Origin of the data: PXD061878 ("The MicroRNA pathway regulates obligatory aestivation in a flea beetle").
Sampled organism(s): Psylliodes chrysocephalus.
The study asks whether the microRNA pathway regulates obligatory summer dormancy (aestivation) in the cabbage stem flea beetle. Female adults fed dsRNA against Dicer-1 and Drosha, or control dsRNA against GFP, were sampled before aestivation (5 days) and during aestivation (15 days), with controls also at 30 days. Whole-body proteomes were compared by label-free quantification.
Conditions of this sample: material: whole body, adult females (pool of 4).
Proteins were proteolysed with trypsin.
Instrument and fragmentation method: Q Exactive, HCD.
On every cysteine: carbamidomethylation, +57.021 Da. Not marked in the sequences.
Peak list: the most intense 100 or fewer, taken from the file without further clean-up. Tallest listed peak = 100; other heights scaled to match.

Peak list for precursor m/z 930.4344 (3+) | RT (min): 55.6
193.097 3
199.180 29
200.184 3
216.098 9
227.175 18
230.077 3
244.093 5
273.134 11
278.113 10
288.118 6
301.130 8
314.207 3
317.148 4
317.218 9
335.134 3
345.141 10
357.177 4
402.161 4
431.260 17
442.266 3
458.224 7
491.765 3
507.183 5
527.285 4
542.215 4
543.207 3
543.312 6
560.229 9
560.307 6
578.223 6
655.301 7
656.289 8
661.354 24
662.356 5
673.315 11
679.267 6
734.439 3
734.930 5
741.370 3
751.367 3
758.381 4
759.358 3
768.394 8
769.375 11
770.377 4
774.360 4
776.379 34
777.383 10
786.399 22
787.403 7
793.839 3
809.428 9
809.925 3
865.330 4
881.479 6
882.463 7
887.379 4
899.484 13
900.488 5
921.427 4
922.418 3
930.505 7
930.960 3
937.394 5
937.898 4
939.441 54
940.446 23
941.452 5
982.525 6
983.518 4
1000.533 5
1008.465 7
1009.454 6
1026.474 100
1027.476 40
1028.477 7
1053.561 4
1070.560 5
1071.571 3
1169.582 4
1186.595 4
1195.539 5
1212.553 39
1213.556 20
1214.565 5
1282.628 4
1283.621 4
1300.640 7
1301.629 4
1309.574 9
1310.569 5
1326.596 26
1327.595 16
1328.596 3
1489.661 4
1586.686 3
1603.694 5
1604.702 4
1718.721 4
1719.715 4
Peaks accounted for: 317.218 is y3+ | 431.260 is y4+ | 560.307 is y5+ | 661.354 is y6+ | 776.379 is y7+ | 939.441 is y8+ | 1026.474 is y9+ | 1212.553 is y10+ | 1326.596 is y11+ | 1489.661 is y12+ | 1603.694 is y14+ | 1718.721 is y15+ | 227.175 is b2+ | 314.207 is b3+ | 442.266 is b4+ | 543.312 is b5+ | 786.399 is b7+ | 899.484 is b8+ | 1000.533 is b9+ | 1186.595 is b11+ | 1300.640 is b13+ | 759.358 is y7-NH3+ | 921.427 is y8-H2O+ | 922.418 is y8-NH3+ | 1008.465 is y9-H2O+ | 1009.454 is y9-NH3+ | 1309.574 is y11-NH3+ | 1586.686 is y14-NH3+ | 793.839 is y14-NH3++ | 937.394 is y17-NH3++ | 768.394 is b7-H2O+ | 769.375 is b7-NH3+ | 881.479 is b8-H2O+ | 882.463 is b8-NH3+ | 982.525 is b9-H2O+ | 1053.561 is b10-H2O+ | 1282.628 is b13-H2O+ | 199.180 is a2+ | 216.098 is int(SQ) | 230.077 is int(DGG) | 244.093 is int(NE) | 273.134 is int(NW-CO) | 278.113 is int(YN) | 288.118 is int(TAD) | 301.130 is int(NW) | 317.148 is int(SQT) | 335.134 is int(GYN) | 345.141 is int(TNE) | 357.177 is int(NEI) | 402.161 is int(TENG) | 458.224 is int(TNEI) | 200.184 is a2+ M+1 | 662.356 is y6+ M+1 | 770.377 is b7-NH3+ M+1 | 777.383 is y7+ M+1 | 787.403 is b7+ M+1 | 900.488 is b8+ M+1 | 937.898 is y17-NH3++ M+1 | 940.446 is y8+ M+1 | 941.452 is y8+ M+2 | 1027.476 is y9+ M+1 | 1028.477 is y9+ M+2 | 1213.556 is y10+ M+1 | 1214.565 is y10+ M+2 | 1283.621 is b13-H2O+ M+1 | 1310.569 is y11-NH3+ M+1 | 1327.595 is y11+ M+1 | 1328.596 is y11+ M+2 | 1604.702 is y14+ M+1 | 1719.715 is y15+ M+1
Matches:
* IISQTNEITADGGYNWSYDTENGIK (confidence 0.99)
Calculated mass: 2788.2828 Da
Cleavages seen: 19 of 24